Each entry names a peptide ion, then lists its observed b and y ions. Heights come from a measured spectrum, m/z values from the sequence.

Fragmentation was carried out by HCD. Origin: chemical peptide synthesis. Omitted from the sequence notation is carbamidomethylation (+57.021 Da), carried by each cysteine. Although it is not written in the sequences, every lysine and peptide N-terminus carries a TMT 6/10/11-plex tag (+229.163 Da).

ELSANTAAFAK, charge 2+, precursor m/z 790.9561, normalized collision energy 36
<peaks>
359.21=100 <b1>
376.28=63 <y1>
447.31=54 <y2>
472.30=49 <b2>
559.33=51 <b3>
594.38=56 <y3>
630.37=28 <b4>
665.42=47 <y4>
736.46=34 <y5>
744.41=39 <b5>
837.50=30 <y6>
845.46=36 <b6>
916.49=40 <b7>
951.55=27 <y7>
987.53=49 <b8>
1022.58=24 <y8>
1109.62=36 <y9>
1134.60=33 <b9>
1205.64=21 <b10>
1222.70=32 <y10>
</peaks>

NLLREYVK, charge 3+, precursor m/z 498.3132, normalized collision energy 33
<peaks>
238.18=6 <y2^2>
344.21=17 <b1>
363.74=48 <b4^2>
376.28=100 <y1>
428.27=23 <b5^2>
457.30=49 <b2>
475.34=69 <y2>
509.80=16 <b6^2>
518.82=11 <y6^2>
559.33=19 <b7^2>
570.38=25 <b3>
575.36=13 <y7^2>
638.41=38 <y3>
767.45=36 <y4>
</peaks>

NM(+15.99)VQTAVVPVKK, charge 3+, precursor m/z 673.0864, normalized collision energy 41
<peaks>
344.21=26 <b1>
367.27=5 <y2^2>
376.28=22 <y1>
465.33=69 <y4^2>
491.25=17 <b2>
514.87=12 <y5^2>
564.40=4 <y6^2>
590.32=17 <b3>
599.92=9 <y7^2>
650.44=2 <y8^2>
714.47=3 <y9^2>
718.38=8 <b4>
733.53=18 <y2>
819.42=8 <b5>
832.60=7 <y3>
890.46=16 <b6>
929.65=100 <y4>
989.53=8 <b7>
1028.72=19 <y5>
1088.60=3 <b8>
1127.79=6 <y6>
1198.83=5 <y7>
1299.88=4 <y8>
1427.94=3 <y9>
1641.98=3 <b11>
</peaks>

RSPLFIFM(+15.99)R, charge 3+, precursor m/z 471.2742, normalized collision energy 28
<peaks>
175.12=33 <y1>
237.16=67 <b2^2>
415.76=33 <b5^2>
469.22=33 <y3>
472.30=100 <b6^2>
545.83=67 <b7^2>
619.35=33 <b8^2>
</peaks>

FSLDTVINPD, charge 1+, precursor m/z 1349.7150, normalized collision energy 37
<peaks>
231.10=5 <y2>
345.14=3 <y3>
377.24=14 <b1>
464.27=13 <b2>
577.35=13 <b3>
692.38=69 <b4>
793.43=72 <b5>
892.50=100 <b6>
1005.58=74 <b7>
1119.62=74 <b8>
1216.68=3 <b9>
</peaks>

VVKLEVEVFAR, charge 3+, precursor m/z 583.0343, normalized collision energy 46
<peaks>
175.12=100 <y1>
246.16=11 <y2>
329.24=52 <b1>
393.22=17 <y3>
393.29=19 <b3^2>
428.31=24 <b2>
449.83=19 <b4^2>
492.29=39 <y4>
514.35=94 <b5^2>
563.88=39 <b6^2>
621.34=11 <y5>
628.40=87 <b7^2>
677.94=8 <b8^2>
709.93=11 <y10^2>
720.40=28 <y6>
751.47=2 <b9^2>
786.99=3 <b10^2>
849.45=17 <y7>
962.53=18 <y8>
1255.80=2 <b7>
1319.79=2 <y9>
1418.86=7 <y10>
</peaks>

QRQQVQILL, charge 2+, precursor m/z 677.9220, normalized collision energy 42
<peaks>
132.10=2 <y1>
245.19=6 <y2>
358.23=4 <b1>
385.73=19 <b4^2>
435.26=22 <b5^2>
499.29=100 <b6^2>
514.33=5 <b2>
555.83=12 <b7^2>
612.37=3 <b8^2>
642.39=3 <b3>
770.45=5 <b4>
841.51=10 <y7>
869.52=10 <b5>
997.57=17 <b6>
1110.66=2 <b7>
</peaks>

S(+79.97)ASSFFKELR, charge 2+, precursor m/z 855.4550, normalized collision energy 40
<peaks>
175.12=78 <y1>
288.20=100 <y2>
397.17=14 <b1>
417.25=12 <y3>
578.34=5 <y7^2>
657.37=12 <y9^2>
774.50=4 <y4>
921.57=12 <y5>
1068.64=13 <y6>
1155.67=13 <y7>
1242.70=17 <y8>
1313.74=21 <y9>
</peaks>

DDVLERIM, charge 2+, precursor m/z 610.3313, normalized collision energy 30
<peaks>
150.06=8 <y1>
263.14=8 <y2>
345.20=20 <b1>
419.24=26 <y3>
460.22=52 <b2>
479.26=100 <b6^2>
535.81=33 <b7^2>
548.29=3 <y4>
559.29=19 <b3>
661.37=5 <y5>
672.38=30 <b4>
760.44=38 <y6>
801.42=21 <b5>
875.47=18 <y7>
</peaks>

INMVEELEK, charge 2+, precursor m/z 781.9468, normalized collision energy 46
<peaks>
343.25=52 <b1>
376.28=36 <y1>
457.30=100 <b2>
505.32=16 <y2>
588.34=46 <b3>
618.40=11 <y3>
687.41=19 <b4>
747.45=5 <y4>
816.45=21 <b5>
876.49=4 <y5>
945.49=10 <b6>
975.56=2 <y6>
</peaks>

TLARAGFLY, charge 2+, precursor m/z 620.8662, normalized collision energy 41
<peaks>
182.08=50 <y1>
295.17=38 <y2>
331.22=71 <b1>
336.22=46 <b4^2>
400.25=29 <b6^2>
444.30=100 <b2>
473.79=46 <b7^2>
515.34=96 <b3>
530.33=17 <b8^2>
797.43=38 <y7>
799.50=17 <b6>
910.51=62 <y8>
946.57=17 <b7>
</peaks>

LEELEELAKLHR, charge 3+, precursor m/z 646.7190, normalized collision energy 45
<peaks>
175.12=100 <y1>
312.18=15 <y2>
343.25=36 <b1>
425.26=10 <y3>
472.30=41 <b2>
483.82=5 <y6^2>
548.35=5 <y7^2>
601.34=66 <b3>
669.41=3 <y9^2>
714.42=30 <b4>
757.45=16 <b9^2>
798.45=4 <y11^2>
843.47=36 <b5>
853.56=10 <y5>
882.52=4 <b11^2>
966.64=8 <y6>
972.51=43 <b6>
1085.59=15 <b7>
1095.68=9 <y7>
1156.63=13 <b8>
1224.73=12 <y8>
1337.81=4 <y9>
1466.85=2 <y10>
</peaks>

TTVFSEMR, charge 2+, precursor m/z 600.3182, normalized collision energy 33
<peaks>
175.12=40 <y1>
306.16=100 <y2>
331.22=14 <b1>
432.27=12 <b2>
522.23=2 <y4>
531.33=22 <b3>
669.30=7 <y5>
678.40=18 <b4>
765.43=16 <b5>
768.37=5 <y6>
869.42=11 <y7>
894.48=52 <b6>
1025.52=8 <b7>
</peaks>